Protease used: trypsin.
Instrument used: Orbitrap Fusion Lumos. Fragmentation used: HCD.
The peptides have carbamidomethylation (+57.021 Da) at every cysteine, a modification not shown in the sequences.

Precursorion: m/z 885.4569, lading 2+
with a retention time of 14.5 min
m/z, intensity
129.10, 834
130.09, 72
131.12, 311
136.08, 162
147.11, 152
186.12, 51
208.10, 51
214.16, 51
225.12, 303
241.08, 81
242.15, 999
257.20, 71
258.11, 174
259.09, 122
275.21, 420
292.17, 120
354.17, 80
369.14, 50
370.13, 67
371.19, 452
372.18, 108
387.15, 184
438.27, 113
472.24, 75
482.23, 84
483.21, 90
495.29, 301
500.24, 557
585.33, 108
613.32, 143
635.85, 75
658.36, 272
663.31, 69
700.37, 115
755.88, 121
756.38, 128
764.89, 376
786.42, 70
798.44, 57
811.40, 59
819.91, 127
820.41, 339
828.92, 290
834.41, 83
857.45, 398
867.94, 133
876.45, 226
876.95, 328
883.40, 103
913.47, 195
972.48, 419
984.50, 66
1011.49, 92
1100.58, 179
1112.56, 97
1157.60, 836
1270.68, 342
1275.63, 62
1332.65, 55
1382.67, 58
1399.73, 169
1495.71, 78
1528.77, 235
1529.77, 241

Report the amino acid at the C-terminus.
K = lysine.

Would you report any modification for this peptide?
No modifications to list.

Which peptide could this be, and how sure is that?
IQEELGKDAQYGYKK, probability 0.99

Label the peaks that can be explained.
b2: 242.15
y10: 1157.60
y1-H2O: 129.10
b4: 500.24
b3: 371.19
y2: 275.21
y8: 972.48
y7: 857.45
y13++: 764.89
y11: 1270.68
y14-NH3++: 820.41
prec-NH3++: 876.95
b2-NH3: 225.12
y4: 495.29
y14++: 828.92
y5: 658.36
y13 13C: 1529.77
y13: 1528.77
prec-H2O++: 876.45
b8: 913.47
int(QEE): 387.15
y9: 1100.58
int(QE): 258.11
y12: 1399.73
imm(Y): 136.08
y1: 147.11
b5: 613.32
y13-NH3++: 756.38
y14-H2O++: 819.91
int(EE): 259.09
y13-H2O++: 755.88
int(YK): 292.17
y12++: 700.37
y3: 438.27
int(EEL): 372.18
a5: 585.33
b10: 1112.56
b4-NH3: 483.21
b4-H2O: 482.23
int(EE-H2O): 241.08
b3-NH3: 354.17
b13: 1495.71
y11++: 635.85
a4: 472.24
y1-NH3: 130.09
y2-H2O: 257.20
y6: 786.42
b9: 984.50
b11: 1275.63
b7: 798.44
b12: 1332.65
int(GK): 186.12
a2: 214.16
int(QEE-H2O): 369.14

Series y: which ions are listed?
y1, y2, y3, y4, y5, y6, y7, y8, y9, y10, y11, y12, y13 and y14.